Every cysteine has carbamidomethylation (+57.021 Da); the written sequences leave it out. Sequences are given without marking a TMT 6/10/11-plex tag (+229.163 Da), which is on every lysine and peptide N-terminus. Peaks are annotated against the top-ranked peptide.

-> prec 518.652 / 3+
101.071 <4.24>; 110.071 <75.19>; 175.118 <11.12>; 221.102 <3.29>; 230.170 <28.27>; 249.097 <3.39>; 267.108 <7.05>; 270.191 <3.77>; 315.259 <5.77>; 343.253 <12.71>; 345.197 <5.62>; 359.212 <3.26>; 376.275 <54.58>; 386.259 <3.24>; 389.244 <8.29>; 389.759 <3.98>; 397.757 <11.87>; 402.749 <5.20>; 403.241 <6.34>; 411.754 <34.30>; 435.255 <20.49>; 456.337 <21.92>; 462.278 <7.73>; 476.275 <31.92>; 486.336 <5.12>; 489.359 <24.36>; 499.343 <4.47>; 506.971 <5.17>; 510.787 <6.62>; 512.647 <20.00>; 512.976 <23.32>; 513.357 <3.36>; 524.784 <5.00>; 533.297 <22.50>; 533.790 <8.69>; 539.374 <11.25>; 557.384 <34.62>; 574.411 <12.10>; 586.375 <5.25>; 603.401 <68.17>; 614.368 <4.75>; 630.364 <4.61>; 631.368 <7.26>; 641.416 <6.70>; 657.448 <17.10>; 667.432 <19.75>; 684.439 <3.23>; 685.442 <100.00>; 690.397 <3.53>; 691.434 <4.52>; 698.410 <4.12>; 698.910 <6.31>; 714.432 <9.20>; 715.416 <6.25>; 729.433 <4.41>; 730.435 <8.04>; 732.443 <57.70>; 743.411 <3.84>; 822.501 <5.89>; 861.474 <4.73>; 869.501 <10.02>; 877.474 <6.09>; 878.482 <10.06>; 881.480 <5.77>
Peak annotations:
| m/z | ion |
|---|---|
| 101.071 | Q immonium |
| 110.071 | H immonium |
| 230.170 | whole tag |
| 249.097 | int(HE-H2O) |
| 267.108 | int(HE) |
| 315.259 | a1 |
| 343.253 | b1 |
| 376.275 | y1 |
| 402.749 | b5-H2O 2+ |
| 403.241 | b5-NH3 2+ |
| 411.754 | b5 2+ |
| 435.255 | y5 2+ |
| 456.337 | b2 |
| 476.275 | b6 2+ |
| 489.359 | y2 |
| 512.647 | precursor-H2O 3+ |
| 512.976 | precursor-NH3 3+ |
| 524.784 | b7-NH3 2+ |
| 533.297 | b7 2+ |
| 539.374 | b3-H2O |
| 557.384 | b3 |
| 586.375 | y3-NH3 |
| 603.401 | y3 |
| 657.448 | a4 |
| 667.432 | b4-H2O |
| 685.442 | b4 |
| 714.432 | y4-H2O |
| 715.416 | y4-NH3 |
| 732.443 | y4 |
| 822.501 | b5 |
| 869.501 | y5 |
Leading candidate: LLTQHENIK
Probability: 99%
Other possibilities: nothing close
PTMs: only the fixed ones; Formula: C64[13C]8H122N16[15N]2O19; Share of listed intensity explained: 79%; Organism: Felis catus; Neutral mass: 1552.934 Da; Order taken from the database: none

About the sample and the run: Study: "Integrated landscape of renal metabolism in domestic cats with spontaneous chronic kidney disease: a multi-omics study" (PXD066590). Derived from Felis catus. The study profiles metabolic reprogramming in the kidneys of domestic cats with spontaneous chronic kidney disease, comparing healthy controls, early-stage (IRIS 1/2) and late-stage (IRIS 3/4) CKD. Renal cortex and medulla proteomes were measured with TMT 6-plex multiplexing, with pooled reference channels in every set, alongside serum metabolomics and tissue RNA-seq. Sample details: material: kidney cortex. Proteins were subjected to digestion with trypsin. Instrument: Orbitrap Fusion Lumos.